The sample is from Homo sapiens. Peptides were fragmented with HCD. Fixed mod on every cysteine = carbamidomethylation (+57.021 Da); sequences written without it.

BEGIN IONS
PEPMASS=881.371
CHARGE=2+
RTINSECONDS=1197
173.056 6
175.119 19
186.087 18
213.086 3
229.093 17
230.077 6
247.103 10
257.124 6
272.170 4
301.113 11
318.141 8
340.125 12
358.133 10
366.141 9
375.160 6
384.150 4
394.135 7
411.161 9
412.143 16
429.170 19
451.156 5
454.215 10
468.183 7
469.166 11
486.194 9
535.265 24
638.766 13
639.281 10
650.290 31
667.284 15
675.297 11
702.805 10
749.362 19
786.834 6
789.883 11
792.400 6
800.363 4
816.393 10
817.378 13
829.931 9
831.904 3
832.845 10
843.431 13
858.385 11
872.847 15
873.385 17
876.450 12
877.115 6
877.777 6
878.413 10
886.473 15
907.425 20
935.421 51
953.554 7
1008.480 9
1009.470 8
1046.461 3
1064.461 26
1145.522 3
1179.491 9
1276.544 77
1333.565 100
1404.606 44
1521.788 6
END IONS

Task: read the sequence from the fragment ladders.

Given a precursor m/z of 881.371 and a charge of 2+, the neutral mass equals 1760.727 Da.

Take water plus a proton (19.018) as the start and read the y series from the C-terminus:
y1 175.119: +156.101 = R
y ion 535.265: +360.146 = an unassigned stretch
y ion 650.290: +115.025 = D
y ion 749.362: +99.072 = V
y ion 878.413: +129.051 = E
y ion 935.421: +57.008 = G
y ion 1064.461: +129.040 = E
y ion 1179.491: +115.030 = D
y ion 1276.544: +97.053 = P
y ion 1333.565: +57.021 = G
y ion 1404.606: +71.041 = A
Subtracting the last y ion from MH+: 357.13 = an unassigned stretch

Stepping through the b ions from the N-terminus, beginning from a proton (1.007):
b2 173.056: +172.049 = possibly D + G (order not shown)
b3 230.077: +57.021 = G
b4 358.133: +128.056 = Q
b5 429.170: +71.037 = A
b6 486.194: +57.024 = G

Together the steps give [172.049 Da]GQAGPDEGEVD[360.146 Da]R, with each open stretch written as its mass.

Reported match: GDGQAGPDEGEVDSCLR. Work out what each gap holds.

GD weighs 172.048, for the gap of 172.049.
SC[Carbamidomethyl]L weighs 360.147, for the gap of 360.146.
Whole peptide: calculated 1760.727 Da, measured 1760.727.

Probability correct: 0.99
Labelled peaks: 173.056 b2, 175.119 y1, 186.087 internal GQ, 213.086 internal PD, 230.077 b3, 257.124 internal GQA, 301.113 internal DGQ, 340.125 b4-H2O, 358.133 b4, 411.161 b5-H2O, 412.143 b5-NH3, 429.170 b5, 468.183 b6-H2O, 469.166 b6-NH3, 486.194 b6, 535.265 y4, 650.290 y5, 667.284 y12^2, 702.805 y13^2, 749.362 y6, 786.834 y15-NH3^2, 872.847 precursor-NH3^2, 878.413 y7, 935.421 y8, 1046.461 y9-H2O, 1064.461 y9, 1179.491 y10, 1276.544 y11, 1333.565 y12, 1404.606 y13